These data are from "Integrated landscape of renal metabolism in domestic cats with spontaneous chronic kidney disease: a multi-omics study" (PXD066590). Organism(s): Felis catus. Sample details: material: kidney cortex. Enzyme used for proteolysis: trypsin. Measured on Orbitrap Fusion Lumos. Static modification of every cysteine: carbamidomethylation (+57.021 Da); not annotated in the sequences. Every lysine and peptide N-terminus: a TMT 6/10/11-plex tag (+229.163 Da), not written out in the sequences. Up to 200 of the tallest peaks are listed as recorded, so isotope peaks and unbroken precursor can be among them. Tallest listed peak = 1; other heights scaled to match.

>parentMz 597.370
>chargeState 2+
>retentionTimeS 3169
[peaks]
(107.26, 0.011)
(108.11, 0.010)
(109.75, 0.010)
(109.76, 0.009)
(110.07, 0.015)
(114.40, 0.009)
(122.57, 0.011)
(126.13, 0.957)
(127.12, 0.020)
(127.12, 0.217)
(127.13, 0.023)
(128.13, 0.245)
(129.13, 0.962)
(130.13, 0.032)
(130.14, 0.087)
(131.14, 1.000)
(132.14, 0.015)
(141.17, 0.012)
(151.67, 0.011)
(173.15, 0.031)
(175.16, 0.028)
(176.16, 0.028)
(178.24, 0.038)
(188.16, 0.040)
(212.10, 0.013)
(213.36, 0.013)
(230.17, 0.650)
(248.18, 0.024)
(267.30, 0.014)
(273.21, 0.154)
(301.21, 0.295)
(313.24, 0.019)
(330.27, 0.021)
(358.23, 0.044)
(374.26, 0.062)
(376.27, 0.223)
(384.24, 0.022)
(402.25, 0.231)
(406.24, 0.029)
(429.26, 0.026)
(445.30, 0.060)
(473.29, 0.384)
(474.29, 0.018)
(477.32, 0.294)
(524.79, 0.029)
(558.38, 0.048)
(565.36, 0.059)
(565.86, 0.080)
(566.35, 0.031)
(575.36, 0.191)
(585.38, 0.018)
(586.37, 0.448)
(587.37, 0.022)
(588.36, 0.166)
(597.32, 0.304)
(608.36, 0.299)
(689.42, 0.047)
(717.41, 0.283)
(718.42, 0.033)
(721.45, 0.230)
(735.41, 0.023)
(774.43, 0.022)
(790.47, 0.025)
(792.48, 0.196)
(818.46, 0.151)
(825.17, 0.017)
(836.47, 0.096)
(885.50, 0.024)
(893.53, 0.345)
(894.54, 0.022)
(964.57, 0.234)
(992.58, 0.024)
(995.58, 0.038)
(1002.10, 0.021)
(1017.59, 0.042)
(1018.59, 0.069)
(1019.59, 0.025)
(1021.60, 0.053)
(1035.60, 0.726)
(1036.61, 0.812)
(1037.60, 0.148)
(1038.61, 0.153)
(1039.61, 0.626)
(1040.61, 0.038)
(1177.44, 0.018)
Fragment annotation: 376.27 -> y1+; 477.32 -> y2+; 608.36 -> y3+; 721.45 -> y4+; 792.48 -> y5+; 893.53 -> y6+; 301.21 -> b1+; 402.25 -> b2+; 473.29 -> b3+; 586.37 -> b4+; 717.41 -> b5+; 818.46 -> b6+; 384.24 -> b2-H2O+; 273.21 -> a1+; 374.26 -> a2+; 445.30 -> a3+; 558.38 -> a4+; 689.42 -> a5+; 790.47 -> a6+; 588.36 -> precursor-H2O++; 230.17 -> whole tag; 126.13 -> reporter; 127.12 -> reporter; 127.12 -> reporter; 127.13 -> reporter; 128.13 -> reporter; 129.13 -> reporter; 130.13 -> reporter; 130.14 -> reporter; 131.14 -> reporter; 132.14 -> reporter M+1; 474.29 -> b3+ M+1; 587.37 -> b4+ M+1; 718.42 -> b5+ M+1; 894.54 -> y6+ M+1
Rank 1: ATALMTK (confidence 99%)
Formula: C47[13C]8H98N10[15N]2O14S; Monoisotopic mass: 1192.7255 Da; Matched intensity: 65%; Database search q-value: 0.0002; From protein: Dehydrogenase/reductase SDR family member 4 (LOC101098145, A0ABI7ZW35); Location: 145-151; Species: Felis catus; Measured neutral mass: 1192.725 Da; Residues whose order the peaks leave open: none